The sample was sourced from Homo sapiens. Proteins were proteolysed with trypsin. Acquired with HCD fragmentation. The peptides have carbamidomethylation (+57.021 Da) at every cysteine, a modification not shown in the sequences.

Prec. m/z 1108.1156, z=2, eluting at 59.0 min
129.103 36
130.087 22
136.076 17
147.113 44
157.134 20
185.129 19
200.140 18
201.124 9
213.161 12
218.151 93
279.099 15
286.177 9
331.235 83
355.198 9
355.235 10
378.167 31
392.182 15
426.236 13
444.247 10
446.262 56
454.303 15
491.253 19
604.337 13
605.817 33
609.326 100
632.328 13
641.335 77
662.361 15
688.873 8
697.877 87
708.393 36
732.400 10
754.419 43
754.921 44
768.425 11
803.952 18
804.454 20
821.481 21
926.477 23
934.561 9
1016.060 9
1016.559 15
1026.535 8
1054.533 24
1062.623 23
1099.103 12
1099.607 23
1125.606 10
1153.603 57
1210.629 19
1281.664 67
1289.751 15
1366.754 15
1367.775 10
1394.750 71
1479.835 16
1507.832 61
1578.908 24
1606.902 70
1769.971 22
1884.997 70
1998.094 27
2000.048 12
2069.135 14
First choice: AITSAYYRGAVGALLVYDIAK - 99%
PTMs: none
Theoretical neutral mass: 2214.2049 Da
Precursor mass error: +5.3 ppm
Matched intensity: 95%
Peak identities: y_1-18 = 129.103, y_1-17 = 130.087, immonium Y = 136.076, y_1 = 147.113, a_2 = 157.134, b_2 = 185.129, y_2-18 = 200.140, y_2-17 = 201.124, int LV = 213.161, y_2 = 218.151, int YD = 279.099, b_3 = 286.177, y_3 = 331.235, b_4-18 = 355.198, int GALL = 355.235, int VYD = 378.167, int YDI = 392.182, b_5-18 = 426.236, b_5 = 444.247, y_4 = 446.262, int LVYD = 491.253, b_12^2+ = 605.817, y_5 = 609.326, b_13-18^2+ = 632.328, b_13^2+ = 641.335, b_14-18^2+ = 688.873, b_14^2+ = 697.877, y_6 = 708.393, b_15^2+ = 754.419, b_15^2+ iso1 = 754.921, b_16^2+ = 803.952, y_7-17 = 804.454, y_7 = 821.481, b_8 = 926.477, y_8 = 934.561, y_19^2+ = 1016.060, y_19^2+ iso1 = 1016.559, a_10 = 1026.535, b_10 = 1054.533, y_10 = 1062.623, prec-18^2+ = 1099.103, prec-17^2+ = 1099.607, a_11 = 1125.606, b_11 = 1153.603, b_12 = 1210.629, b_13 = 1281.664, y_13 = 1289.751, a_14 = 1366.754, b_14 = 1394.750, a_15 = 1479.835, b_15 = 1507.832, a_16 = 1578.908, b_16 = 1606.902, b_17 = 1769.971, b_18 = 1884.997, b_19 = 1998.094